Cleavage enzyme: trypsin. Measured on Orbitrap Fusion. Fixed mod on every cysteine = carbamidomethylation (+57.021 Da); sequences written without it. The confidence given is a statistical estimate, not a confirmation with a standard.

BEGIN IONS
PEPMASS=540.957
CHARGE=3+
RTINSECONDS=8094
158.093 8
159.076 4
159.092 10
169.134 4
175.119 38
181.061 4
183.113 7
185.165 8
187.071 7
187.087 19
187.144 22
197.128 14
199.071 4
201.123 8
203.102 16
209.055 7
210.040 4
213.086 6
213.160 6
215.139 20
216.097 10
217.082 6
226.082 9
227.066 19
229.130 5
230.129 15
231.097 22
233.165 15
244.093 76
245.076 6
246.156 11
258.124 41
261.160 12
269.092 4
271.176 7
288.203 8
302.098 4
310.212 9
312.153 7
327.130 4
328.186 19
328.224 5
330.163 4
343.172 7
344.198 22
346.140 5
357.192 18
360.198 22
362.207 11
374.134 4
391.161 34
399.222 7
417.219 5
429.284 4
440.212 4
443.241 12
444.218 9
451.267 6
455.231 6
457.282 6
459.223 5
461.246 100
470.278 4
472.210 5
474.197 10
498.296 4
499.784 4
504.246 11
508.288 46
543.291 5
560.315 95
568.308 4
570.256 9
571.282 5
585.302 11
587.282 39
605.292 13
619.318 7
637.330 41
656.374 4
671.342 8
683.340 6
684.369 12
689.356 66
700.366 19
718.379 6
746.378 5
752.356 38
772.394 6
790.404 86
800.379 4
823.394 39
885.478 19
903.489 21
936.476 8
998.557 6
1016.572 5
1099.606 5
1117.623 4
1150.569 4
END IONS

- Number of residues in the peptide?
  Residues: 14.

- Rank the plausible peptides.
  DQFLTILTEVTNAR
Conf.: 99%

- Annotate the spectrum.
  158.093 -> y1-NH3+, 175.119 -> y1+, 183.113 -> int(VT-H2O), 187.144 -> int(LT-CO), 197.128 -> int(LT-H2O), 201.123 -> int(VT), 203.102 -> int(TE-CO), 213.086 -> int(TE-H2O), 215.139 -> int(LT), 216.097 -> a2+, 226.082 -> b2-H2O+, 227.066 -> b2-NH3+, 229.130 -> y2-NH3+, 231.097 -> int(TE), 233.165 -> int(FL-CO), 244.093 -> b2+, 246.156 -> y2+, 261.160 -> int(FL), 310.212 -> int(LTI-H2O), 312.153 -> int(TEV-H2O), 328.224 -> int(LTI), 330.163 -> int(TEV), 343.172 -> y3-NH3+, 344.198 -> int(FLT-H2O), 360.198 -> y3+, 362.207 -> int(FLT), 374.134 -> b3-NH3+, 391.161 -> b3+, 444.218 -> y4-NH3+, 461.246 -> y4+, 499.784 -> y9-H2O++, 504.246 -> b4+, 543.291 -> y5-NH3+, 560.315 -> y5+, 587.282 -> b5-H2O+, 605.292 -> b5+, 671.342 -> y6-H2O+, 689.356 -> y6+, 700.366 -> b6-H2O+, 718.379 -> b6+, 772.394 -> y7-H2O+, 790.404 -> y7+, 885.478 -> y8-H2O+, 903.489 -> y8+, 998.557 -> y9-H2O+, 1016.572 -> y9+, 1099.606 -> y10-H2O+, 1117.623 -> y10+
Looks chimeric with: AWVLDVLADEGYIR (3+, m/z 540.62): 258.124 -> b2+, 288.203 -> y2+, 357.192 -> b3+, 451.267 -> y3+, 470.278 -> b4+, 508.288 -> y4+, 585.302 -> b5+, 637.330 -> y5+, 684.369 -> b6+, 752.356 -> y6+, 823.394 -> y7+, 936.476 -> y8+, 1150.569 -> y10+